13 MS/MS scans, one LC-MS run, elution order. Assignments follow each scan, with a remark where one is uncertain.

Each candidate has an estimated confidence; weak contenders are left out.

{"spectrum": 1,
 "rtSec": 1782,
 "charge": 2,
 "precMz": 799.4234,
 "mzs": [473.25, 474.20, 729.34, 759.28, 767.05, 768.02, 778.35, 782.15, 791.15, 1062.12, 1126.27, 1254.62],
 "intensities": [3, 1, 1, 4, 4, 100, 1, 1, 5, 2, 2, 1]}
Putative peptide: [+229.1629]-QDM[+15.9949]ANAFAQK[+229.1629] (confidence 0.60)
Annotation:
  473.25 b2

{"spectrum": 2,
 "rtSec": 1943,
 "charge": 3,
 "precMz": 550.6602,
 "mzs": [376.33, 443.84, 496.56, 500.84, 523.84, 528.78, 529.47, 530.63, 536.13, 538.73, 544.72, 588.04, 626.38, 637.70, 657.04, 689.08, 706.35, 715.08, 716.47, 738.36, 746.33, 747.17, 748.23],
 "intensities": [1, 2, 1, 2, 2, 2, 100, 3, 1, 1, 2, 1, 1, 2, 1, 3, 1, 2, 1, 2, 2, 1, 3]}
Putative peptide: [+229.1629]-VK[+229.1629]AEM[+15.9949]ETLVR (confidence 0.90)
Mods: a TMT 6/10/11-plex tag on the N-terminus, a TMT 6/10/11-plex tag on K2 and oxidation on M5 | Chemical formula: C66[13C]8H130N16[15N]2O21S | Explained intensity: 6% | Bonds covered: 2 of 9 | Species: Homo sapiens
Annotation:
  689.08 b8++
  738.36 b9++
  746.33 y6-H2O
  747.17 y6-H2O M+1

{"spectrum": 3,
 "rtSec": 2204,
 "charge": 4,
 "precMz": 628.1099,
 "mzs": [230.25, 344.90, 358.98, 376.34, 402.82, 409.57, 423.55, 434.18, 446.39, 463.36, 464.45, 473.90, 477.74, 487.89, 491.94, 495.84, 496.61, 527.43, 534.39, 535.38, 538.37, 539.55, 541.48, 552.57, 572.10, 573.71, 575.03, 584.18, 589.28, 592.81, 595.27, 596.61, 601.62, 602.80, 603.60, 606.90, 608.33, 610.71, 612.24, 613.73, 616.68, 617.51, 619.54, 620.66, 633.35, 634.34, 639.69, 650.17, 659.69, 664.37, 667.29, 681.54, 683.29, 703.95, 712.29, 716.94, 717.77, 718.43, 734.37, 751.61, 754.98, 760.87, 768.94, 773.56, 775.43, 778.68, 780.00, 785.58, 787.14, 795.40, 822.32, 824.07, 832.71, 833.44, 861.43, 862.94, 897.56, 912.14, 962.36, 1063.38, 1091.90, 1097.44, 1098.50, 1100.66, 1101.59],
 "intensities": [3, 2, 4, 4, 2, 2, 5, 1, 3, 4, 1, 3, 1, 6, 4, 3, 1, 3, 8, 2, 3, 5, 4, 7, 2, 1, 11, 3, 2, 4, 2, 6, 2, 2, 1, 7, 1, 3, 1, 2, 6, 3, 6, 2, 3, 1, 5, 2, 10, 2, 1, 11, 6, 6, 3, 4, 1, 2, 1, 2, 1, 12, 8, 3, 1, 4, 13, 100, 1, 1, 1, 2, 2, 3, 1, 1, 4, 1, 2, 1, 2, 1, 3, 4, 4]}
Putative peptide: [+229.1629]-K[+229.1629]EEEEEEASK[+229.1629]VASK[+229.1629] (confidence 0.99)
Mods: a TMT 6/10/11-plex tag on the N-terminus, a TMT 6/10/11-plex tag on K1, a TMT 6/10/11-plex tag on K10 and a TMT 6/10/11-plex tag on K14 | Chemical formula: C97[13C]16H189N21[15N]4O37 | Explained intensity: 21% | Bonds covered: 9 of 13 | Species: Homo sapiens
Annotation:
  376.34 y1
  463.36 y2
  534.39 y3
  633.35 y4
  575.03 y7++
  703.95 y9++
  897.56 y12++
  681.54 b7++
  716.94 b8++
  760.87 b9++
  659.69 b11+++
  464.45 y2 M+1
  535.38 y3 M+1
  634.34 y4 M+1

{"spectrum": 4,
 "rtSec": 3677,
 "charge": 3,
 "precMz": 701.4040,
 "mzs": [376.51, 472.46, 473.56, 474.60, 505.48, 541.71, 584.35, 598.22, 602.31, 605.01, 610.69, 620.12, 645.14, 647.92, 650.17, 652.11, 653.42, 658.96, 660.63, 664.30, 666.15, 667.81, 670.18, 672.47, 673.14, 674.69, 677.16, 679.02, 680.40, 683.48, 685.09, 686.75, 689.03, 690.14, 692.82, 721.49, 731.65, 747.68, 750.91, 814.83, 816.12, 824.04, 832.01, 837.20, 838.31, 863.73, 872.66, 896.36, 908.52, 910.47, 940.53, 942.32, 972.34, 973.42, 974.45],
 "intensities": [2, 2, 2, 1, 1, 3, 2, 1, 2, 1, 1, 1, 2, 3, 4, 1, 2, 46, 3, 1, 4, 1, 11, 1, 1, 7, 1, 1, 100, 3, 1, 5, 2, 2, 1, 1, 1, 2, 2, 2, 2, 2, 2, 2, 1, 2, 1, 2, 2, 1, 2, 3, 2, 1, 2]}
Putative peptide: [+229.1629]-EAM[+15.9949]M[+15.9949]GLAQIYK[+229.1629]K[+229.1629] (confidence 0.65); [+229.1629]-EAM[+15.9949]M[+15.9949]GLAQLYK[+229.1629]K[+229.1629] (confidence 0.25)
The sequence fits with Ile and with Leu.
Annotation, assuming the first: nothing assigned

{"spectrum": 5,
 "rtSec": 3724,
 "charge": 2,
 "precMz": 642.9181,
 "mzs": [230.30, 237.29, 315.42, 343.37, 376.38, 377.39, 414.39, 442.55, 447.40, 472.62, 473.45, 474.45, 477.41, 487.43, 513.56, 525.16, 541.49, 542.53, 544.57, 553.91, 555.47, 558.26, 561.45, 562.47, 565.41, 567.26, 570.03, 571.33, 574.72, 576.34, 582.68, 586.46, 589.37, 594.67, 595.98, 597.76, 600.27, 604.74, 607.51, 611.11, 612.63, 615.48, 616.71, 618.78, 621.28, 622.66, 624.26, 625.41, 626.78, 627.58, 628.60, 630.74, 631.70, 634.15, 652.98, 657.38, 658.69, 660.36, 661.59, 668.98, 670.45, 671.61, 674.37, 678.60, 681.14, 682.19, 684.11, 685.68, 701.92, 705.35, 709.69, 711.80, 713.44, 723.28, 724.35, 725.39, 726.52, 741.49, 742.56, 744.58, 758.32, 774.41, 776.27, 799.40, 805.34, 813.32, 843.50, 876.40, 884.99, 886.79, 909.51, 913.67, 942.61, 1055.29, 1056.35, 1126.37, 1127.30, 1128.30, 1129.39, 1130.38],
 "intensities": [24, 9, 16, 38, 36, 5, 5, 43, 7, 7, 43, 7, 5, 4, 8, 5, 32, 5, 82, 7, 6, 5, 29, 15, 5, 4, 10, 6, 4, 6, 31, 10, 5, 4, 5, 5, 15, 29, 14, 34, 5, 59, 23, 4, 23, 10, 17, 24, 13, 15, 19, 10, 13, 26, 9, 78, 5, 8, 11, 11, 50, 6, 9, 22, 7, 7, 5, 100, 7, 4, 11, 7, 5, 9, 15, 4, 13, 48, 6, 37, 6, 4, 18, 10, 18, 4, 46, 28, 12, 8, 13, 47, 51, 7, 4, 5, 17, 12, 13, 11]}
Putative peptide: [+229.1629]-IVVEAPAK[+229.1629] (confidence 0.99)
Mods: a TMT 6/10/11-plex tag on the N-terminus and a TMT 6/10/11-plex tag on K8 | Chemical formula: C54[13C]8H107N11[15N]2O15 | Explained intensity: 37% | Bonds covered: 7 of 7 | Species: Homo sapiens
Annotation:
  376.38 y1
  447.40 y2
  544.57 y3
  615.48 y4
  744.58 y5
  843.50 y6
  942.61 y7
  343.37 b1
  442.55 b2
  541.49 b3
  670.45 b4
  741.49 b5
  909.51 b7
  726.52 y5-H2O
  315.42 a1
  414.39 a2
  513.56 a3
  634.15 precursor-H2O++
  377.39 y1 M+1
  542.53 b3 M+1
  671.61 b4 M+1
  742.56 b5 M+1

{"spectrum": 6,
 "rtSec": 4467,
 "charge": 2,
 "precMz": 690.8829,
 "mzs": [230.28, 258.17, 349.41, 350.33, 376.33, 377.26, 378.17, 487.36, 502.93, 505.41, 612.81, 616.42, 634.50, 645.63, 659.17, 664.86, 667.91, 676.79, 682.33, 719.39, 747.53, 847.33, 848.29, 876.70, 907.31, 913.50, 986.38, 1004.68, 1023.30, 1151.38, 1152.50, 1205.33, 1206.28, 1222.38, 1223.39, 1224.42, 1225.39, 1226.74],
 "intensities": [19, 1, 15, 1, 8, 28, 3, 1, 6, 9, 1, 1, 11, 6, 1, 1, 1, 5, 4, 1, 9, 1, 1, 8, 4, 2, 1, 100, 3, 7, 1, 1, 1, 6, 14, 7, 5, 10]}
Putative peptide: [+229.1629]-FPC[+57.0215]LEEK[+229.1629] (confidence 0.99)
Mods: a TMT 6/10/11-plex tag on the N-terminus, carbamidomethylation on C3 and a TMT 6/10/11-plex tag on K7 | Chemical formula: C57[13C]8H103N11[15N]2O17S | Explained intensity: 65% | Bonds covered: 3 of 6 | Species: Homo sapiens
Annotation:
  376.33 y1
  505.41 y2
  1004.68 y6
  502.93 y6++
  377.26 b1
  876.70 b5
  349.41 a1
  634.50 y3 or b3
  747.53 y4 or b4
  378.17 b1 M+1

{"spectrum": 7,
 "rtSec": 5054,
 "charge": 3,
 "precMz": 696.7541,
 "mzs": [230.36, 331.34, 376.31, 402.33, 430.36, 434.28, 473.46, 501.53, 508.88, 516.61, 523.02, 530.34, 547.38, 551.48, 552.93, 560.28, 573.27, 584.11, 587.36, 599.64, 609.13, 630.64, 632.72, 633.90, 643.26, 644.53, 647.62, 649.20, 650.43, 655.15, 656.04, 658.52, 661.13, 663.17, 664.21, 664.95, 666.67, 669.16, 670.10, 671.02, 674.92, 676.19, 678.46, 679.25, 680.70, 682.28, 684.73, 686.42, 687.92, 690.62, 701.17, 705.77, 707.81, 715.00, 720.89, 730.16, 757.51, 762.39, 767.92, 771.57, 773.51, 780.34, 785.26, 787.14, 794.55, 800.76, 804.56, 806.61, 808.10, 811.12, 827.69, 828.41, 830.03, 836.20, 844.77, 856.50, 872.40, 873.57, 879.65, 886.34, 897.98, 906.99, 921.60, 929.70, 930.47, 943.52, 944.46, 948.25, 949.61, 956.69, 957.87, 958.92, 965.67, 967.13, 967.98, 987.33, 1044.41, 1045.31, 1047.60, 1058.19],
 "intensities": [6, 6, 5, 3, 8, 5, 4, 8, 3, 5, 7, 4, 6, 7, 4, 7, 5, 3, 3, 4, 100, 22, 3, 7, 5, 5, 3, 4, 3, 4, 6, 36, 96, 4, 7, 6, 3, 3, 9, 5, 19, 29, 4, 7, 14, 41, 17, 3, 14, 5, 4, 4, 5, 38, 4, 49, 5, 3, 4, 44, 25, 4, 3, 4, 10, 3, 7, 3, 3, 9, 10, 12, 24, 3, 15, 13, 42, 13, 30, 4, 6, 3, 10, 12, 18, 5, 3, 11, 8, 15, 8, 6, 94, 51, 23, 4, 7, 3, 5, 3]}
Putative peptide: [+229.1629]-TVAEGK[+229.1629]GDVILIGTTR (confidence 0.99)
Mods: a TMT 6/10/11-plex tag on the N-terminus and a TMT 6/10/11-plex tag on K6 | Chemical formula: C86[13C]8H164N22[15N]2O28 | Explained intensity: 36% | Bonds covered: 10 of 15 | Species: Homo sapiens
Annotation:
  434.28 y4
  547.38 y5
  773.51 y7
  872.40 y8
  730.16 y12++
  794.55 y13++
  830.03 y14++
  879.65 y15++
  430.36 b2
  609.13 b8++
  658.52 b9++
  715.00 b10++
  771.57 b11++
  828.41 b12++
  856.50 b13++
  402.33 a2
  873.57 y8 M+1

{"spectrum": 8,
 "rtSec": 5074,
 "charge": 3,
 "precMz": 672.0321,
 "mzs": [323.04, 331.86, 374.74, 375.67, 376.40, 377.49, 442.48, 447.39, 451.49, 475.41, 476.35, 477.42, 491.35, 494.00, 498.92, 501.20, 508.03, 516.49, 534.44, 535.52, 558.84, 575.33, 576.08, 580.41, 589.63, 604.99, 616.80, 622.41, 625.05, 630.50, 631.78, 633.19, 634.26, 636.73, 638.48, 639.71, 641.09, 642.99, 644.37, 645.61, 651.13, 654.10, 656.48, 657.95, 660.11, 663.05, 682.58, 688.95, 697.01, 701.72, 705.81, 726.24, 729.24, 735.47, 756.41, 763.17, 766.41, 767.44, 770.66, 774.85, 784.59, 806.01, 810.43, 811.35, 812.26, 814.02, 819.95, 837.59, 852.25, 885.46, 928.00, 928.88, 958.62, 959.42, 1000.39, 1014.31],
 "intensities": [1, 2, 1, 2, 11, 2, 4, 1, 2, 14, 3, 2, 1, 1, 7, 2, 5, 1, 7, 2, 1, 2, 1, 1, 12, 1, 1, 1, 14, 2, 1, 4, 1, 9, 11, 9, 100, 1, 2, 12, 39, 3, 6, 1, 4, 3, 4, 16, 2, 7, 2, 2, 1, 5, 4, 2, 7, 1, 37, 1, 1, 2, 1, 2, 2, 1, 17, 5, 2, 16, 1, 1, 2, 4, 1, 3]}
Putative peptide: [+229.1629]-HGDQFSLYAQYVK[+229.1629] (confidence 0.99)
Mods: a TMT 6/10/11-plex tag on the N-terminus and a TMT 6/10/11-plex tag on K13 | Chemical formula: C88[13C]8H142N20[15N]2O25 | Explained intensity: 35% | Bonds covered: 6 of 12 | Species: Homo sapiens
Annotation:
  376.40 y1
  475.41 y2
  638.48 y3
  766.41 y4
  837.59 y5
  508.03 b7++
  589.63 b8++
  625.05 b9++
  688.95 b10++
  770.66 b11++
  819.95 b12++
  498.92 b7-H2O++
  377.49 y1 M+1
  476.35 y2 M+1
  767.44 y4 M+1

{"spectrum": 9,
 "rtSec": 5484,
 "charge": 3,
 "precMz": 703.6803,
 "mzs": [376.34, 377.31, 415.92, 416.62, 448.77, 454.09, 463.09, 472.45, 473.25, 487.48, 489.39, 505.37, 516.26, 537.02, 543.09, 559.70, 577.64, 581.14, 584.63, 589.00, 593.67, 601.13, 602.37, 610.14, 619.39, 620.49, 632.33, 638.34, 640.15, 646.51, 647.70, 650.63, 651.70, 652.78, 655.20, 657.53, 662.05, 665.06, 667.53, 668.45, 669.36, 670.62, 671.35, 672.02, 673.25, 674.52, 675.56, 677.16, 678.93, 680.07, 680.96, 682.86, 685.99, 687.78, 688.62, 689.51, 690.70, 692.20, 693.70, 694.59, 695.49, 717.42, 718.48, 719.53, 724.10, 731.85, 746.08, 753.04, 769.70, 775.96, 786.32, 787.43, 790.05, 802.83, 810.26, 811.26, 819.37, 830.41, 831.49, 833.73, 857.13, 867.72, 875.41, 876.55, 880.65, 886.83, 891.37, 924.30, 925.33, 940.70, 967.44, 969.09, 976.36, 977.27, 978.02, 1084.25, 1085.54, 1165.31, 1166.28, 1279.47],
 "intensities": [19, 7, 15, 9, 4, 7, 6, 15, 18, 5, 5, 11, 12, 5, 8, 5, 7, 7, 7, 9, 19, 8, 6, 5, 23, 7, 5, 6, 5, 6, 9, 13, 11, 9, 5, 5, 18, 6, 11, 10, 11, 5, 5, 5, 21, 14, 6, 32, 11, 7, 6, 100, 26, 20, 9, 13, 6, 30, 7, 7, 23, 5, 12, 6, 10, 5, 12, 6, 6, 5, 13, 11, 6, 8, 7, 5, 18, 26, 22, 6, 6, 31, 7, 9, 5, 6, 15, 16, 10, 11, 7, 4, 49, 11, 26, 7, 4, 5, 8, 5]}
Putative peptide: [+229.1629]-AYLM[+15.9949]SIC[+57.0215]C[+57.0215]M[+15.9949]VNEK[+229.1629] (confidence 0.90)
Mods: a TMT 6/10/11-plex tag on the N-terminus, oxidation on M4, carbamidomethylation on C7, carbamidomethylation on C8, oxidation on M9 and a TMT 6/10/11-plex tag on K13 | Chemical formula: C83[13C]8H151N19[15N]2O27S4 | Explained intensity: 13% | Bonds covered: 5 of 12 | Species: Homo sapiens
Annotation:
  376.34 y1
  505.37 y2
  619.39 y3
  718.48 y4
  593.67 y7++
  746.08 b10++
  802.83 b11++
  867.72 b12++
  377.31 y1 M+1
  620.49 y3 M+1
  719.53 y4 M+1

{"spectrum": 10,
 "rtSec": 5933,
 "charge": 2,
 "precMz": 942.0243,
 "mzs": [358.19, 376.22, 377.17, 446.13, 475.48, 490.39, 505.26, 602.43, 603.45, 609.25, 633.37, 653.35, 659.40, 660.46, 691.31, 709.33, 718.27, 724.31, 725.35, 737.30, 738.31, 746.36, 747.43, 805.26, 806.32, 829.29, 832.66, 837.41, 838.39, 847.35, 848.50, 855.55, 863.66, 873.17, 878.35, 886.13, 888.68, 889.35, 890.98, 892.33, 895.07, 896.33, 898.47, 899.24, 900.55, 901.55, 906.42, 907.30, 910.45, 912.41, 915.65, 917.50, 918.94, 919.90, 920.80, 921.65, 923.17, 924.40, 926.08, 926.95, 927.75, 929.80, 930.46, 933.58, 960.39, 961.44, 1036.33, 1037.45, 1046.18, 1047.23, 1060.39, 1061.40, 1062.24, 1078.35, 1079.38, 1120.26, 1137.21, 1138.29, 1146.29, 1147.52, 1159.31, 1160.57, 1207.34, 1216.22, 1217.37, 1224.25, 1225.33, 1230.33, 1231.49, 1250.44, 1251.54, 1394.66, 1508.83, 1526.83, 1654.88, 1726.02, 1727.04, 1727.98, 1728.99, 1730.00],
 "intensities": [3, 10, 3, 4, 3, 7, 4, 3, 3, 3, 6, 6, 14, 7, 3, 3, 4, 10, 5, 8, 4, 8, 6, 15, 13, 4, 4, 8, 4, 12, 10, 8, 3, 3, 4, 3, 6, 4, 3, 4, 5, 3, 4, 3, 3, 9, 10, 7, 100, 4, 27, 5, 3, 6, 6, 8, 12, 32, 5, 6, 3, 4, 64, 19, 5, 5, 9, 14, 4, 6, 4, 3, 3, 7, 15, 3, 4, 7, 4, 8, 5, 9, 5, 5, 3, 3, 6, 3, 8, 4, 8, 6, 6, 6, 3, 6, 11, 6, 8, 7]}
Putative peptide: [+229.1629]-SEYQWITSPSVK[+229.1629] (confidence 0.90)
Mods: a TMT 6/10/11-plex tag on the N-terminus and a TMT 6/10/11-plex tag on K12 | Chemical formula: C81[13C]8H137N17[15N]2O25 | Explained intensity: 16% | Bonds covered: 8 of 11 | Species: Homo sapiens
Annotation:
  376.22 y1
  659.40 y4
  746.36 y5
  847.35 y6
  960.39 y7
  446.13 b2
  609.25 b3
  737.30 b4
  923.17 b5
  1036.33 b6
  358.19 y1-H2O
  829.29 y6-H2O
  906.42 b5-NH3
  709.33 a4
  377.17 y1 M+1
  660.46 y4 M+1
  738.31 b4 M+1
  907.30 b5-NH3 M+1

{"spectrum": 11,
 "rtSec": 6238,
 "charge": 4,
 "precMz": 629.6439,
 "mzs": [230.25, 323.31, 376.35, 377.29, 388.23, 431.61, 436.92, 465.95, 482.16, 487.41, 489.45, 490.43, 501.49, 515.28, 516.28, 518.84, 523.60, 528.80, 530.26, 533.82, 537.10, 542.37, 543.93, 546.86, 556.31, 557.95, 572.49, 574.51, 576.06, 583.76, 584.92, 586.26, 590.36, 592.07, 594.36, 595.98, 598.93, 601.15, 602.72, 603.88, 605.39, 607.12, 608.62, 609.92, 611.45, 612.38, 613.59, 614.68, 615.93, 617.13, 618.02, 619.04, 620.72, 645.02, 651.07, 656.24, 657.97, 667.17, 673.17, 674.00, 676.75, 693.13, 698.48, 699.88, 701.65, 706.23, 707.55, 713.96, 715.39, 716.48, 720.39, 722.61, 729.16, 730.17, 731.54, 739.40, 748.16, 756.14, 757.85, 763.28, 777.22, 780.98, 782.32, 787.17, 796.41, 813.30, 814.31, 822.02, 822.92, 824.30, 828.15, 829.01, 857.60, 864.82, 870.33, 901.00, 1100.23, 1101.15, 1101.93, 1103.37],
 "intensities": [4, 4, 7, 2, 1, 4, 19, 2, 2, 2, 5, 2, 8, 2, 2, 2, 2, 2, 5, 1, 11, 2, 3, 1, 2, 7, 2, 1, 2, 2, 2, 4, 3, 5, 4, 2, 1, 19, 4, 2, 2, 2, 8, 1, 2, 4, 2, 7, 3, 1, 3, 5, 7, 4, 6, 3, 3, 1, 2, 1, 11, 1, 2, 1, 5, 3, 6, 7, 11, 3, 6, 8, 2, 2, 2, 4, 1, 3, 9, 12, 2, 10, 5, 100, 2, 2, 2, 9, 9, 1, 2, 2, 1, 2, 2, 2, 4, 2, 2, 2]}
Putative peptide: [+229.1629]-AVK[+229.1629]DELLSEK[+229.1629]PEIK[+229.1629] (confidence 0.99)
Mods: a TMT 6/10/11-plex tag on the N-terminus, a TMT 6/10/11-plex tag on K3, a TMT 6/10/11-plex tag on K10 and a TMT 6/10/11-plex tag on K14 | Chemical formula: C103[13C]16H203N21[15N]4O32 | Explained intensity: 23% | Bonds covered: 9 of 13 | Species: Homo sapiens
Annotation:
  376.35 y1
  489.45 y2
  715.39 y4
  537.10 y5++
  645.02 y7++
  701.65 y8++
  436.92 b4++
  501.49 b5++
  614.68 b7++
  657.97 b8++
  722.61 b9++
  676.75 b12+++
  757.85 y9++ or b3
  377.29 y1 M+1
  716.48 y4 M+1

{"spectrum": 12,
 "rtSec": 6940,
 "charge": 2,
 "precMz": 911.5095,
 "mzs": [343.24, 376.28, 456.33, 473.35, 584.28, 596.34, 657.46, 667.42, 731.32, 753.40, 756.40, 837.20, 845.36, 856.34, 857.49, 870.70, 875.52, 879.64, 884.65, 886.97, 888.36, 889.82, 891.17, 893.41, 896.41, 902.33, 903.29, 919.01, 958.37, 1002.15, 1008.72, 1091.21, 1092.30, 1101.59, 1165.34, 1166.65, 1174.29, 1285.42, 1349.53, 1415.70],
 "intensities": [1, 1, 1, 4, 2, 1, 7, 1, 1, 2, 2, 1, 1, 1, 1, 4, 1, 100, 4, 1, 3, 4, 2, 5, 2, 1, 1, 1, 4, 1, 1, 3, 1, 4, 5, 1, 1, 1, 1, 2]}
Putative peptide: [+229.1629]-LLQM[+15.9949]PSVVNYSGLR (confidence 0.90)
Mods: a TMT 6/10/11-plex tag on the N-terminus and oxidation on M4 | Chemical formula: C78[13C]4H137N20[15N]O23S | Explained intensity: 1% | Bonds covered: 1 of 13 | Species: Homo sapiens
Annotation:
  584.28 b3

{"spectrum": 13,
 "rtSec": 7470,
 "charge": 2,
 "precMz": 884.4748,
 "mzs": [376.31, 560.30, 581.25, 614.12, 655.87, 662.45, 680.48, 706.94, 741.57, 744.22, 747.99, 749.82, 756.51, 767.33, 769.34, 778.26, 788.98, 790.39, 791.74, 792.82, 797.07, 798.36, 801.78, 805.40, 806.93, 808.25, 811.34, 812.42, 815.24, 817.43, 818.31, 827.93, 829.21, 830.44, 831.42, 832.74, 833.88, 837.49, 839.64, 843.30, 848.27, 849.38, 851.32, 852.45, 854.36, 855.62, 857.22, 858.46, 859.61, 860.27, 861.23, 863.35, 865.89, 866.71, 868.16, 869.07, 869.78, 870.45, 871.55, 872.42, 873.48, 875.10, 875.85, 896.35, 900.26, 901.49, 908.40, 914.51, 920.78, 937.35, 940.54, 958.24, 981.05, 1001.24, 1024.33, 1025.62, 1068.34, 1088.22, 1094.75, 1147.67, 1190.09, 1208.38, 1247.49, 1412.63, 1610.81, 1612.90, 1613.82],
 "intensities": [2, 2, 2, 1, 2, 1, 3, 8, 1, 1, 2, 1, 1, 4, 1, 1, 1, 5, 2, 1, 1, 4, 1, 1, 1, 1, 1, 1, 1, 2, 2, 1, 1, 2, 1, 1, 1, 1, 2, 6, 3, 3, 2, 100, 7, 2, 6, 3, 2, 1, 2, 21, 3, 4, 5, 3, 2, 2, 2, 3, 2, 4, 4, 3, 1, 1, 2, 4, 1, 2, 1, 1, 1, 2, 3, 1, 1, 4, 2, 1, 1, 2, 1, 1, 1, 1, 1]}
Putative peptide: [+229.1629]-TYSVSFPM[+15.9949]FSK[+229.1629] (confidence 0.90)
Mods: a TMT 6/10/11-plex tag on the N-terminus, oxidation on M8 and a TMT 6/10/11-plex tag on K11 | Chemical formula: C77[13C]8H128N14[15N]2O22S | Explained intensity: 8% | Bonds covered: 4 of 10 | Species: Homo sapiens
Annotation:
  376.31 y1
  854.36 y5
  680.48 b4
  767.33 b5
  914.51 b6
  896.35 b6-H2O

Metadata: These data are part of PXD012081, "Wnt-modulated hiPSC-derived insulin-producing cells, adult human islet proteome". The biological source of the sample is Homo sapiens. Recorded for this sample: run type: fraction series; material: hiPSC-derived pancreatic endocrine cells and adult pancreatic islets (mixed in TMT pool); extract: basic pH reversed-phase peptide fraction. Proteins were cut into peptides with trypsin. Fragmentation: CID; instrument: Orbitrap Fusion. MS2 resolution: low (0.5 m/z tolerance).